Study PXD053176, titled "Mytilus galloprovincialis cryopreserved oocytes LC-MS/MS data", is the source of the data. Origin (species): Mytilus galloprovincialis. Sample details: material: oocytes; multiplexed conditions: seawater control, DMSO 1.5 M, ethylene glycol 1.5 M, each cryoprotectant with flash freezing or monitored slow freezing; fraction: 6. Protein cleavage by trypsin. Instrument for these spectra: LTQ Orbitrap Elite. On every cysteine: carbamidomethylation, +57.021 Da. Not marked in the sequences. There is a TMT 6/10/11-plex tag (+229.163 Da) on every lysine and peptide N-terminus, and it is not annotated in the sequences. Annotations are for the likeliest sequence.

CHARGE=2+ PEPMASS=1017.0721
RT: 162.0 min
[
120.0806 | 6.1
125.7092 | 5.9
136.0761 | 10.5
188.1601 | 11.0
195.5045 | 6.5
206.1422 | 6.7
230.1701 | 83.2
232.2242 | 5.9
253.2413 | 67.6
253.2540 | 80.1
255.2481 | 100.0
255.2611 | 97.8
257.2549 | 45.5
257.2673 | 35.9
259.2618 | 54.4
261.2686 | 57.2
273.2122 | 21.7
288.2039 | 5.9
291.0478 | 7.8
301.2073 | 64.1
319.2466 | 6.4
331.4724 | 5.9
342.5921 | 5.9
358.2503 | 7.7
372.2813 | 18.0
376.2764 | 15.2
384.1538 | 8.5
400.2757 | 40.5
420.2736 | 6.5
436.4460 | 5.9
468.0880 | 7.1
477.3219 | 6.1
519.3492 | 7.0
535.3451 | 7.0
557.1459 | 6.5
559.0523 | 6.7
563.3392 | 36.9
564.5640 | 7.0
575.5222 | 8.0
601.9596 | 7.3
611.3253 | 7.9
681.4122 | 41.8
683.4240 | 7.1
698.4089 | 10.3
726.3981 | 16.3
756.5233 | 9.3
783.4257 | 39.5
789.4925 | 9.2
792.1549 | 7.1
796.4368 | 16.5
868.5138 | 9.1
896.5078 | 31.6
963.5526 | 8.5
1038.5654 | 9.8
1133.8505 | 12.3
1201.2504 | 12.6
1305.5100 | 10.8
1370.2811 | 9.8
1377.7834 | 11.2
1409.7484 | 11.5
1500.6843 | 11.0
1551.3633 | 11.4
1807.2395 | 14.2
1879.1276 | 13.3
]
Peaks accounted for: 376.28 -> y1+, 477.32 -> y2+, 681.41 -> y4+, 796.44 -> y5+, 1038.57 -> y7+, 301.21 -> b1+, 400.28 -> b2+, 563.34 -> b3+, 726.40 -> b4+, 783.43 -> b5+, 896.51 -> b6+, 1409.75 -> b11+, 273.21 -> a1+, 372.28 -> a2+, 535.35 -> a3+, 698.41 -> a4+, 868.51 -> a6+, 384.15 -> internal YYG, 120.08 -> F immonium, 136.08 -> Y immonium, 230.17 -> whole tag
Hits:
  AVYYGLVLEN(+0.98)GFTK 0.99
PTMs: deamidation on N10
Theoretical neutral mass: 2032.1287 Da
Mass error: +0.5 ppm
Source protein: Farnesoic acid O-methyl transferase domain-containing protein (MGAL_10B025937, A0A8B6BT39)
Measured neutral mass: 2032.130 Da